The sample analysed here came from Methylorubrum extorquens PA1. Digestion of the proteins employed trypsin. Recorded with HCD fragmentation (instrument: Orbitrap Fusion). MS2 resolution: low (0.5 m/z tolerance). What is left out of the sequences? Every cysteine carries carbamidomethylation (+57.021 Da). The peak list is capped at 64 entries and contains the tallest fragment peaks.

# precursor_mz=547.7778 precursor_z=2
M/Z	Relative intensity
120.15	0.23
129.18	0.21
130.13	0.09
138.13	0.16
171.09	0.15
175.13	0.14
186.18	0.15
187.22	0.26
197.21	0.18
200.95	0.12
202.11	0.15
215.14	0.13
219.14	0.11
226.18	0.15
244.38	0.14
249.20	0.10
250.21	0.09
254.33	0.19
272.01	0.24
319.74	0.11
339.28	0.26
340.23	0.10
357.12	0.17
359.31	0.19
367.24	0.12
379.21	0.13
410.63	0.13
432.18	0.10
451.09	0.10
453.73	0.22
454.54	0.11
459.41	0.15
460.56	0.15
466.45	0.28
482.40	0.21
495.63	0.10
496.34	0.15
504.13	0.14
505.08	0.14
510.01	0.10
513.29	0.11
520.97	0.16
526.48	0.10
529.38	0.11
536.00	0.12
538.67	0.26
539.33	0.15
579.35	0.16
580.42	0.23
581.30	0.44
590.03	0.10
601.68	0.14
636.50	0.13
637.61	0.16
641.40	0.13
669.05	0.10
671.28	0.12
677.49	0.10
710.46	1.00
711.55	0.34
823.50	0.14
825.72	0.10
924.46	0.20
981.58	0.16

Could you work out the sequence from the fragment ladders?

Precursor m/z = 547.7778, charge = 2+, neutral mass = 1093.541 Da.

With water plus a proton (19.018) as the starting point, the y ladder from the C-terminus reads:
y1 175.13: +156.11 = R
y3 379.21: +204.08 = a gap that may be F + G, or G + M(+15.99) (this step gives no order)
y4 466.45: +87.24 = S
y5 581.30: +114.85 = D
y6 710.46: +129.16 = E
y7 823.50: +113.04 = L/I
y8 924.46: +100.96 = T
y9 981.58: +57.12 = G
From the final y ion to the full peptide (MH+): 112.97 = L/I

Partial sequence: LGTLEDS[gap 204.08]R. Leu and Ile weigh the same, so both are written L.

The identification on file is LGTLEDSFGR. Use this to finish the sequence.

204.08 = FG (calculated 204.090)
Peptide mass: 1093.540 Da (calculated).

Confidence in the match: 0.99
Fragment ions: y1 (175.13); y3 (379.21); y4 (466.45); y5 (581.30); y6 (710.46); y7 (823.50); y8 (924.46); y9 (981.58); b2 (171.09); y2-NH3 (215.14); b3-H2O (254.33); b4-H2O (367.24); b5-H2O (496.34); imm F (120.15); y6 isotope (711.55)